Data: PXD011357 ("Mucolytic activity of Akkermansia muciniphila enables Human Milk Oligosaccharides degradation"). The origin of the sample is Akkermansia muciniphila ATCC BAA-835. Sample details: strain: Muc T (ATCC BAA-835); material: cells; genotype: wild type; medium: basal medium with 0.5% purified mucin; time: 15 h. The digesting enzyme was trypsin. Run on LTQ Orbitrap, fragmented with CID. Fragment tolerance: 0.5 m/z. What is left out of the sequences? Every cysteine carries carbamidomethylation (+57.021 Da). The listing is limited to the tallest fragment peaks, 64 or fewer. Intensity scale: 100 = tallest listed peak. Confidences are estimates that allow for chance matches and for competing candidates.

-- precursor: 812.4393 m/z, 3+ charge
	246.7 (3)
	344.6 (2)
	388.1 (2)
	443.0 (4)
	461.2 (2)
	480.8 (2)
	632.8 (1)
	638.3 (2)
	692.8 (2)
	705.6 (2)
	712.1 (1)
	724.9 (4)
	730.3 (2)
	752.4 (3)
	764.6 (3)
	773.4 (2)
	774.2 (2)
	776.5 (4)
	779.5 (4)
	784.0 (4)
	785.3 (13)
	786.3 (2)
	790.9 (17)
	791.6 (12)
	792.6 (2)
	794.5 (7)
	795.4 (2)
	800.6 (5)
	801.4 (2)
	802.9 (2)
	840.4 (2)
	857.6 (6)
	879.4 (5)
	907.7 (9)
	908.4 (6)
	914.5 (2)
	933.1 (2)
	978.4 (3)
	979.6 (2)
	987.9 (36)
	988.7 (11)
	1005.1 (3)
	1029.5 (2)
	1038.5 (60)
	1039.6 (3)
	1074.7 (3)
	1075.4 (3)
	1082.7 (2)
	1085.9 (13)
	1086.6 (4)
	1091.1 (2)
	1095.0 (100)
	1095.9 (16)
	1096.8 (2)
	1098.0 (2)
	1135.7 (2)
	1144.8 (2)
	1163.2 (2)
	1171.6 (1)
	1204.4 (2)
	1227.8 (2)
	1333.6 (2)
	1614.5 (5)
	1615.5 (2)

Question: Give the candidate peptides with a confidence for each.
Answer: VM(+15.99)LTCTVPLAEILVDFNDKLK, 0.99

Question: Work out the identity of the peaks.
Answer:
m/z 764.6: y6
m/z 857.6: y15++
m/z 879.4: y7
m/z 907.7: y16++
m/z 978.4: y8
m/z 979.6: y8 iso1
m/z 987.9: y17++
m/z 1029.5: y18-H2O++
m/z 1038.5: y18++
m/z 1085.9: y19-H2O++
m/z 1095.0: y19++

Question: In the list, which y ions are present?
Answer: y6, y7, y8, y15, y16, y17, y18 and y19.

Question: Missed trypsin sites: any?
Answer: 1, after K19.